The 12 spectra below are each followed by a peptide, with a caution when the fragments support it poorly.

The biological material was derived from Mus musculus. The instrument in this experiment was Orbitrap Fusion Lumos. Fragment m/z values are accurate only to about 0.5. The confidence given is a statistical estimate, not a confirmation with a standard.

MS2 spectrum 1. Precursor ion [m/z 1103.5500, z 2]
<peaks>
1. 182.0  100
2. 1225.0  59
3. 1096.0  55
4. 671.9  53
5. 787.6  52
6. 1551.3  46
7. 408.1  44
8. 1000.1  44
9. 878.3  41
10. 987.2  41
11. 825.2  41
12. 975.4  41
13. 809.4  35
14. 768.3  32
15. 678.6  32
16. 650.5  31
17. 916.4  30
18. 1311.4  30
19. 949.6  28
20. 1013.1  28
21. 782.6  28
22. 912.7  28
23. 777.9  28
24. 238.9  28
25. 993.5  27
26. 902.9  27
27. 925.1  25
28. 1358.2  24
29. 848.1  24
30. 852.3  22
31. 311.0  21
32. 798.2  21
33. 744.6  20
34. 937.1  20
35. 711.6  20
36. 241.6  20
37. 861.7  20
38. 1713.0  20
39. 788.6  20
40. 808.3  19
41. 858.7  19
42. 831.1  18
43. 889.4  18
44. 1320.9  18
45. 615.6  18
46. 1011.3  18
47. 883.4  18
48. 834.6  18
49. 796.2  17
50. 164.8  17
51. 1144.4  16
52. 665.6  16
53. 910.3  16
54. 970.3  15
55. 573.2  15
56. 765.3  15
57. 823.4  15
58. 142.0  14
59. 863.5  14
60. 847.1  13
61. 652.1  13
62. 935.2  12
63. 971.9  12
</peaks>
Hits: unknown

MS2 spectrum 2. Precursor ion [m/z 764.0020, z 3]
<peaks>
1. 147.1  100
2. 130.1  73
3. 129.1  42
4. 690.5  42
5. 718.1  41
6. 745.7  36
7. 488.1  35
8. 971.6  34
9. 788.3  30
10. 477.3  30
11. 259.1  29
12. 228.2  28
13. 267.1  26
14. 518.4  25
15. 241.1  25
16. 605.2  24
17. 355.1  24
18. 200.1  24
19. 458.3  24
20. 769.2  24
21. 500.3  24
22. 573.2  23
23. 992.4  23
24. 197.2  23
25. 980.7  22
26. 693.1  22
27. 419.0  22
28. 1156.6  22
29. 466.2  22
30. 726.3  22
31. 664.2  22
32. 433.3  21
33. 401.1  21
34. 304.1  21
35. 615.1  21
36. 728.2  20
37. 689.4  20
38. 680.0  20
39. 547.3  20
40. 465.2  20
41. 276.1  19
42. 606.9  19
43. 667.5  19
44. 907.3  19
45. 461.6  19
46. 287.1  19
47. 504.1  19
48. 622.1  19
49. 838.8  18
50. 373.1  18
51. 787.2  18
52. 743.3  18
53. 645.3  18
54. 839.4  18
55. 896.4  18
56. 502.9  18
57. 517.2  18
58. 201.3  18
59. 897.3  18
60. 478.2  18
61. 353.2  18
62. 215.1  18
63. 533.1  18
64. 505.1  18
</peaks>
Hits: unknown

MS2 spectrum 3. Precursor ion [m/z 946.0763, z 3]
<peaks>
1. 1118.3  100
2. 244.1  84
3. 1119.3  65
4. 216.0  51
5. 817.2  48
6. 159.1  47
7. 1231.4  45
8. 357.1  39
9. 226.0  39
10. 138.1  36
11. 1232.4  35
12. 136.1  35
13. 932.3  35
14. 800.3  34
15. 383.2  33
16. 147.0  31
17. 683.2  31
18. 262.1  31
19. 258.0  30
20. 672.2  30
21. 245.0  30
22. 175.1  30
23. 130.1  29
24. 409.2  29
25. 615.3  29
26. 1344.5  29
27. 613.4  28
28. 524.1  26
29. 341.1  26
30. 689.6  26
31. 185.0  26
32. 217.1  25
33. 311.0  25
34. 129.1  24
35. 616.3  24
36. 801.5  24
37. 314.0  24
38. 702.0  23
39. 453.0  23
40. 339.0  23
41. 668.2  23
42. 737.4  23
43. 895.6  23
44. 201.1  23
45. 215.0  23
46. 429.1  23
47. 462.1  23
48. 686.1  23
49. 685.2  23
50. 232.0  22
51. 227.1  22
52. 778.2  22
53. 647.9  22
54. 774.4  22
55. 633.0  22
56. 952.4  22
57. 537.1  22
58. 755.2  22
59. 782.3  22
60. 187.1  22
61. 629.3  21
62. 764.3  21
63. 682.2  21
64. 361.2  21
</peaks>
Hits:
- NELGWCDVAY[+79.9663]NFLIGEDGHVYEGR	0.99
Taxon: Mus musculus; Residues whose order the peaks leave open: N1-E2, G4-F12, G15-E16, G18-V20
Annotated peaks: 136.1 -> immonium Y | 159.1 -> immonium W | 175.1 -> y1 | 215.0 -> y2-17 | 216.0 -> a2 | 226.0 -> b2-18 | 232.0 -> y2 | 244.1 -> b2 | 339.0 -> b3-18 | 357.1 -> b3 | 361.2 -> y3 | 409.2 -> y7^2 | 524.1 -> y4 | 685.2 -> b6-18 | 800.3 -> y7-17 or b7-18 | 817.2 -> y7 | 932.3 -> y8 | 1118.3 -> y10 | 1119.3 -> y10 isotope | 1231.4 -> y11 or b10 | 1344.5 -> y12

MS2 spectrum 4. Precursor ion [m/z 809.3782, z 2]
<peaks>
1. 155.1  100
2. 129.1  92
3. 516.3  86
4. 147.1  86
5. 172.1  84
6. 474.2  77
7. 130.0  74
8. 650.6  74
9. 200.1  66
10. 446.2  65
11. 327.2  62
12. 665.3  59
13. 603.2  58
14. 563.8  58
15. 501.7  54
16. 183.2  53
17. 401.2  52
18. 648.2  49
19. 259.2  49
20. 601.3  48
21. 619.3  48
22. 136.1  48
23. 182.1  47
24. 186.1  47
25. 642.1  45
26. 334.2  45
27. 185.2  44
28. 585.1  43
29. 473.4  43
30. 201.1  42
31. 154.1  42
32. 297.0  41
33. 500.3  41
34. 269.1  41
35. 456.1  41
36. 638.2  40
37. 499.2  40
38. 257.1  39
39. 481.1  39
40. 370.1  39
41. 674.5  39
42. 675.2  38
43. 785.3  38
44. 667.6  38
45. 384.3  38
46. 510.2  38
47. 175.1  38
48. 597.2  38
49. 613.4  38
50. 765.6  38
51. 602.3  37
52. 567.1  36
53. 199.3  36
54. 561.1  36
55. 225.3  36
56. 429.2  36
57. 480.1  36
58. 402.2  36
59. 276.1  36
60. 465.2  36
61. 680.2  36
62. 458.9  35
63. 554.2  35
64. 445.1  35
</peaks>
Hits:
- KAPAAASALATRS[+79.9663]S[+79.9663]R	0.30
- KAPAAASALAT[+79.9663]RSS[+79.9663]R	0.25
- KAPAAAS[+79.9663]ALATRSS[+79.9663]R	0.20
- KAPAAASALAT[+79.9663]RS[+79.9663]SR	0.10
The peaks do not settle the modification site.
Annotated peaks (best match): 172.1 -> a2 | 175.1 -> y1 | 200.1 -> b2 | 269.1 -> a3 | 297.0 -> b3 | 510.2 -> b6 | 597.2 -> b7 | 665.3 -> y4

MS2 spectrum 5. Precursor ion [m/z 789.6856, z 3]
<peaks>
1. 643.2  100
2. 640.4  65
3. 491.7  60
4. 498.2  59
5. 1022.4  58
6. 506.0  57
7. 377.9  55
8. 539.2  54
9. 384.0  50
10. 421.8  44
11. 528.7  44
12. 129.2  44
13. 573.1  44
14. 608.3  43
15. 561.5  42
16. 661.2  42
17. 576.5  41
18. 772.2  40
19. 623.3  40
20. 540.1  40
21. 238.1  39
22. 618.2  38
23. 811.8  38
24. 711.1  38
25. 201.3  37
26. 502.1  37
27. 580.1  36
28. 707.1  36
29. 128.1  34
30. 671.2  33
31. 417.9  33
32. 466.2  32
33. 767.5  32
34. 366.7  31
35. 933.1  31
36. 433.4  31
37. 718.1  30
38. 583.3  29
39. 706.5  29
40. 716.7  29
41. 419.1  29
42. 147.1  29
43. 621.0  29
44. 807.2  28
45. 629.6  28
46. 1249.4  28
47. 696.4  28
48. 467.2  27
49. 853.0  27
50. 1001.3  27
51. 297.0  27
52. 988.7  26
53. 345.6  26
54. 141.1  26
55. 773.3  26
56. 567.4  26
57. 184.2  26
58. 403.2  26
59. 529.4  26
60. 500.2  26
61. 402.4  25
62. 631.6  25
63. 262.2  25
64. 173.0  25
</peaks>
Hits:
- LS[+79.9663]HGDY[+79.9663]YRKRPTVAPGMMK	0.20
- S[+79.9663]RSSHARPVSLATSGGSEEEDK	0.20
- LS[+79.9663]HGDYY[+79.9663]RKRPTVAPGMMK	0.15
- LSHGDY[+79.9663]Y[+79.9663]RKRPTVAPGMMK	0.15
Annotated peaks (best match): 141.1 -> b2^2 | 147.1 -> y1 | 238.1 -> b4^2 | 466.2 -> y4 | 608.3 -> y11^2 | 696.4 -> y17^3 | 767.5 -> b11^2

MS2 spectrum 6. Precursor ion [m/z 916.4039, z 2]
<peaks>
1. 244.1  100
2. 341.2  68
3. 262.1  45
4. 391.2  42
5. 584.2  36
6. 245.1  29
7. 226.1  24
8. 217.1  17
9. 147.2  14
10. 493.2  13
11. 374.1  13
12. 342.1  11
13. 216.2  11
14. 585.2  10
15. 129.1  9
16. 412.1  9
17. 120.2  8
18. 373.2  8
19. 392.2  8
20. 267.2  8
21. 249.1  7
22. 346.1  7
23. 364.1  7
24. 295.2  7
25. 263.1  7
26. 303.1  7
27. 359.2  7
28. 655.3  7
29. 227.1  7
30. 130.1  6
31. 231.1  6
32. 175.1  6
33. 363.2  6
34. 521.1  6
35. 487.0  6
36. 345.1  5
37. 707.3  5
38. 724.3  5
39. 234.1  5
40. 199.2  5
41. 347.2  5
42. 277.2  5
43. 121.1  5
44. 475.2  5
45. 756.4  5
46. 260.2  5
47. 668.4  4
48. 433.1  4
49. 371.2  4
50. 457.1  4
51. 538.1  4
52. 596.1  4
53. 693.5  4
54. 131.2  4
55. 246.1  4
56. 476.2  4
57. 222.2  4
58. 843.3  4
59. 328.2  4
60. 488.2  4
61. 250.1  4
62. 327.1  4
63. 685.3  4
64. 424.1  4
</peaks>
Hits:
- [+42.0106]-AMT[+79.9663]LC[+57.0215]IKS[+79.9663]QPSAPPK with an M+1 precursor	0.65
- [+42.0106]-AMTLC[+57.0215]IKS[+79.9663]QPS[+79.9663]APPK with an M+1 precursor	0.25
The peaks do not settle the modification site.
Annotated peaks (best match): 129.1 -> y1-18 | 147.2 -> y1 | 217.1 -> a2 | 226.1 -> y2-18 | 244.1 -> y2 | 245.1 -> b2 | 328.2 -> b3-98 | 341.2 -> y3 | 412.1 -> y4 | 521.1 -> b4-18 | 724.3 -> y7

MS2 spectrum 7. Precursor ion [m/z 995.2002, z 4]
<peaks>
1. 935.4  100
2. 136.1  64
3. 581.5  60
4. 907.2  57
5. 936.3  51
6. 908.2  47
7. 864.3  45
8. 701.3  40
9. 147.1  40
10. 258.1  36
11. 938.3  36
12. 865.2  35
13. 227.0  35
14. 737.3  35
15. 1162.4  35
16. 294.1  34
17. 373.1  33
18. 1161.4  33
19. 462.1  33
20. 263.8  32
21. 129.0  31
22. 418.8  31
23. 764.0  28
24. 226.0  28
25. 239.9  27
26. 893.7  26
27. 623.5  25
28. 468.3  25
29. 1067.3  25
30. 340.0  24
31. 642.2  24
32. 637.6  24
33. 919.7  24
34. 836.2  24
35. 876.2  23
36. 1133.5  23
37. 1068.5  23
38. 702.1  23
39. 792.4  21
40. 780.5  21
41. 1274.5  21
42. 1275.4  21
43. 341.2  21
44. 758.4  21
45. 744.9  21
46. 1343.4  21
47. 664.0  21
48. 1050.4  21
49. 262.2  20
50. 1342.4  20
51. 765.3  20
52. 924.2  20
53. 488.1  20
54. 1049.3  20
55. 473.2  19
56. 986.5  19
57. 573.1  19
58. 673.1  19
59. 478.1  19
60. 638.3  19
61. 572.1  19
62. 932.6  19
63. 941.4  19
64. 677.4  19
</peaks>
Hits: no peptide assigned

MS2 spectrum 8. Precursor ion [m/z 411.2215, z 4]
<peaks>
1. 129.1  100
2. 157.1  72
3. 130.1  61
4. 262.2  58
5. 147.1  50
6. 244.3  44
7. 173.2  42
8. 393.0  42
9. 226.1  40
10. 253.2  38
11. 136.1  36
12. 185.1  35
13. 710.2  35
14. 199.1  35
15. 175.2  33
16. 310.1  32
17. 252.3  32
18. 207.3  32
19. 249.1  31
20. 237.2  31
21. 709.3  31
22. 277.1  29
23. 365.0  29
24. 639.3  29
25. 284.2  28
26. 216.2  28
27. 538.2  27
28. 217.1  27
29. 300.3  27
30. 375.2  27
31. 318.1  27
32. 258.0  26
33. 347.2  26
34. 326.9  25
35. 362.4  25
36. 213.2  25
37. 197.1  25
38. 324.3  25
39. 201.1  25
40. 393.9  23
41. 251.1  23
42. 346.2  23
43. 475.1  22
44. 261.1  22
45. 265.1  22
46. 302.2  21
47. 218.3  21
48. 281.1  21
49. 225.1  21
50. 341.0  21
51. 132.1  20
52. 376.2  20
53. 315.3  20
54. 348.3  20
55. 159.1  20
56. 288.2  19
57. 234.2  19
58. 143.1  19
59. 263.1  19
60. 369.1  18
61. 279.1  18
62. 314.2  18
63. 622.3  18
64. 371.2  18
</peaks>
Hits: not identified

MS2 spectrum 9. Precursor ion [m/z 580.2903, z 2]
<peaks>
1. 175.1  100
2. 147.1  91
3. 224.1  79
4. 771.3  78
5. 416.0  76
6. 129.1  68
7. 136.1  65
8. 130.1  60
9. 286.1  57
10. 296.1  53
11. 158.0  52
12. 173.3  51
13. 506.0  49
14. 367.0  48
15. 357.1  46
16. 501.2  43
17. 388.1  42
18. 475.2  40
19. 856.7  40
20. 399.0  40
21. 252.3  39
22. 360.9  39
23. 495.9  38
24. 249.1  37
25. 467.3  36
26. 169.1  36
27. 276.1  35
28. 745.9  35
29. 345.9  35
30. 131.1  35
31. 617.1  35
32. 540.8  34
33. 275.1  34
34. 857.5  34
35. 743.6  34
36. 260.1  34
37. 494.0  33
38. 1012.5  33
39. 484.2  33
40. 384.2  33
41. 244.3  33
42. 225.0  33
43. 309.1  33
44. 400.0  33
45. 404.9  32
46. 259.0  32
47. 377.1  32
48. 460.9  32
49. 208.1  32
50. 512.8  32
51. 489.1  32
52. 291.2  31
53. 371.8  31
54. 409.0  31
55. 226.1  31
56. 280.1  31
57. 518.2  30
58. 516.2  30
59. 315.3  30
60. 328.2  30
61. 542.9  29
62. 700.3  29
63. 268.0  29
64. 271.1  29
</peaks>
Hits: no reliable match

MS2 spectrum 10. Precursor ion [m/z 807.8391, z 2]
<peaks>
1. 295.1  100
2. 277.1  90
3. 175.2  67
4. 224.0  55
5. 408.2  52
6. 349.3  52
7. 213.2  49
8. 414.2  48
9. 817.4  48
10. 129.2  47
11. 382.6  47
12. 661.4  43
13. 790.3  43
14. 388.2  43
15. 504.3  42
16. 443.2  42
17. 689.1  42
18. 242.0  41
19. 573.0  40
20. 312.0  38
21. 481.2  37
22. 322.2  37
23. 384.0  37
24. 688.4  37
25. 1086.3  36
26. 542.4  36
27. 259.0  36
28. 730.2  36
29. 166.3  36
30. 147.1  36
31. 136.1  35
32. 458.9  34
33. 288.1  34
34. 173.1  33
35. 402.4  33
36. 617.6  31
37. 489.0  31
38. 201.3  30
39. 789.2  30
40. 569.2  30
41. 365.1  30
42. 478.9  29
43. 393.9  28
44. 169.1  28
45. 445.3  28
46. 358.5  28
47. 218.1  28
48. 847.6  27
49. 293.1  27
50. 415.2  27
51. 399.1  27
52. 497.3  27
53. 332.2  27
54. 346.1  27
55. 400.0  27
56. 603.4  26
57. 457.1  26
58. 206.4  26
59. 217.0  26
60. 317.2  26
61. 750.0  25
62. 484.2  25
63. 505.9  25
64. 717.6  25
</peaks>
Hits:
- LT[+79.9663]SSC[+57.0215]PDLPSQSDK	0.80
- LTSS[+79.9663]C[+57.0215]PDLPSQSDK	0.10
- LTS[+79.9663]SC[+57.0215]PDLPSQSDK	0.05
The peaks do not settle the modification site.
Taxon: Mus musculus
Annotated peaks (best match): 129.2 -> y1-18 | 147.1 -> y1 | 277.1 -> b2-18 | 295.1 -> b2 | 332.2 -> y3-17 | 349.3 -> y3 | 445.3 -> y8^2 | 617.6 -> y11^2 | 661.4 -> y6

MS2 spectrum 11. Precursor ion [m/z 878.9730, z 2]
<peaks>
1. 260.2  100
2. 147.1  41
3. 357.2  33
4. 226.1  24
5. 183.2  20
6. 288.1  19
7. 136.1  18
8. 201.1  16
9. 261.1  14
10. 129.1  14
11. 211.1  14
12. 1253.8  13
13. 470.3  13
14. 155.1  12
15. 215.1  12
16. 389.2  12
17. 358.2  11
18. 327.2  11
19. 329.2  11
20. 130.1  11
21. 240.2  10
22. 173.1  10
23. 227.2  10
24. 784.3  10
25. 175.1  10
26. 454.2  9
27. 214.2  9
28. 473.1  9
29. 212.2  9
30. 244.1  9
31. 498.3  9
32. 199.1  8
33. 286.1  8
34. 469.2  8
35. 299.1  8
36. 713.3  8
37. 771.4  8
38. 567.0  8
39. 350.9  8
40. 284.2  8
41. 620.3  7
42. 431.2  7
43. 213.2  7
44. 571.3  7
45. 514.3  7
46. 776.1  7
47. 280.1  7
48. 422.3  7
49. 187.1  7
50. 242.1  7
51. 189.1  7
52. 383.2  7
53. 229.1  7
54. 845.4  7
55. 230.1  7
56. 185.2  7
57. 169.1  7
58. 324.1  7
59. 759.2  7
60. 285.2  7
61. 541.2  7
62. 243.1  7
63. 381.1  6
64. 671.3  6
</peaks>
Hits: none found

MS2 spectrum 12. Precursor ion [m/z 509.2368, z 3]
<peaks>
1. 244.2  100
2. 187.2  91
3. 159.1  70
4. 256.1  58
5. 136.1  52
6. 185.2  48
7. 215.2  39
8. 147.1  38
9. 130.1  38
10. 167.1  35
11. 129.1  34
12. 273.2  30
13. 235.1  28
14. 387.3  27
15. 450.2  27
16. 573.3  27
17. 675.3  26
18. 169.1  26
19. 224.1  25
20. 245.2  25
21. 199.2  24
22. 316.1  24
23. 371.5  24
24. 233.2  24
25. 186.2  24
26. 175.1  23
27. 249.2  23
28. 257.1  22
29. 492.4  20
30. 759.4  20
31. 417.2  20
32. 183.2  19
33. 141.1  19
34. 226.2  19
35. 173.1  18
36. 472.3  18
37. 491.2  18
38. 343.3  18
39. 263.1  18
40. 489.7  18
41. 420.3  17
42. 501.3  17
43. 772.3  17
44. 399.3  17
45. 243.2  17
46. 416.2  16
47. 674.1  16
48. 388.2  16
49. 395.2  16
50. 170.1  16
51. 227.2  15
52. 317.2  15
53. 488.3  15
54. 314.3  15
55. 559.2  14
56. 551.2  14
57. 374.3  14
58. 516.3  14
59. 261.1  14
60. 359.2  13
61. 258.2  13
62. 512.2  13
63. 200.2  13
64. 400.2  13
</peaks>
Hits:
- LAMLQAGGT[+79.9663]GGGGAQR with an M+1 precursor	0.70
- LAMLQ[+0.9840]AGGT[+79.9663]GGGGAQR	0.05
Either deamidation, or the instrument picked a heavier isotope.
Annotated peaks (best match): 167.1 -> b2-18 | 175.1 -> y1 | 185.2 -> b2 | 316.1 -> b3 | 374.3 -> y3 | 488.3 -> y5